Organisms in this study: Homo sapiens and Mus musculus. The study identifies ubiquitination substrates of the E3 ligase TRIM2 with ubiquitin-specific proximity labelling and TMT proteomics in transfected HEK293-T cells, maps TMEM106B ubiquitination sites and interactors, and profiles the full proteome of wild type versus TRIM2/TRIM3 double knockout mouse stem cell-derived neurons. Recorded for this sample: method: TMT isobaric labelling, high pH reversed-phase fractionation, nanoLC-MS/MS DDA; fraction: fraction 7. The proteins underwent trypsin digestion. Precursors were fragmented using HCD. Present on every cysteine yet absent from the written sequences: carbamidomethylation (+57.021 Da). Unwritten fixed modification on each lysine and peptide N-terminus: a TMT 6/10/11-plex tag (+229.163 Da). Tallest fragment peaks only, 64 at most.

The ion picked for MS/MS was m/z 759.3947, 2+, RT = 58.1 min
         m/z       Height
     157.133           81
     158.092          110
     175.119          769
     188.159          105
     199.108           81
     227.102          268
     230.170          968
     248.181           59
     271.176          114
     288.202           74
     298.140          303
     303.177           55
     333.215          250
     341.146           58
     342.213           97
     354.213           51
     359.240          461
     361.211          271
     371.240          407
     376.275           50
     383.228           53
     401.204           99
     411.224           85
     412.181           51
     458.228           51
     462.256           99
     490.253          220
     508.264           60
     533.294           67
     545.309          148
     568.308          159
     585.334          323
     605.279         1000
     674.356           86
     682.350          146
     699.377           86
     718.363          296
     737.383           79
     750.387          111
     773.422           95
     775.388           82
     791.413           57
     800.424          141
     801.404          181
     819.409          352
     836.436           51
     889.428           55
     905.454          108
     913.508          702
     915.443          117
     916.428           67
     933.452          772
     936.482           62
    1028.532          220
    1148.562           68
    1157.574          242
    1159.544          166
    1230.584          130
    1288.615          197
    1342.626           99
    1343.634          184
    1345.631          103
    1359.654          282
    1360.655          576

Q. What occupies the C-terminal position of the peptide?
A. That is arginine (R).

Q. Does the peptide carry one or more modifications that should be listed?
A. No reportable modification.

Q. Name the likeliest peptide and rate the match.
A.
1) MEDLTNPEAIR (almost certain, 99%)

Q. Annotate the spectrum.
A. 158.092 = y1-NH3, 175.119 = y1, 199.108 = int(PE-CO), 227.102 = int(PE), 230.170 = whole tag, 271.176 = y2-NH3, 288.202 = y2, 298.140 = int(PEA), 333.215 = a1, 341.146 = int(NPE), 342.213 = y3-NH3, 359.240 = y3, 361.211 = b1, 411.224 = int(PEAI), 412.181 = int(NPEA), 462.256 = a2, 490.253 = b2, 568.308 = y5-NH3, 585.334 = y5, 605.279 = b3, 682.350 = y6-NH3, 699.377 = y6, 718.363 = b4, 750.387 = precursor-H2O^2+, 791.413 = a5, 800.424 = y7, 801.404 = b5-H2O, 819.409 = b5, 905.454 = a6, 913.508 = y8, 915.443 = b6-H2O, 916.428 = b6-NH3, 933.452 = b6, 1028.532 = y9, 1157.574 = y10, 1159.544 = b8, 1230.584 = b9
Likely interfering peptide: SLDEVYPDPVR (2+, m/z 759.90): 371.240 = y3, 545.309 = b3, 674.356 = b4, 773.422 = b5, 936.482 = b6, 1148.562 = b8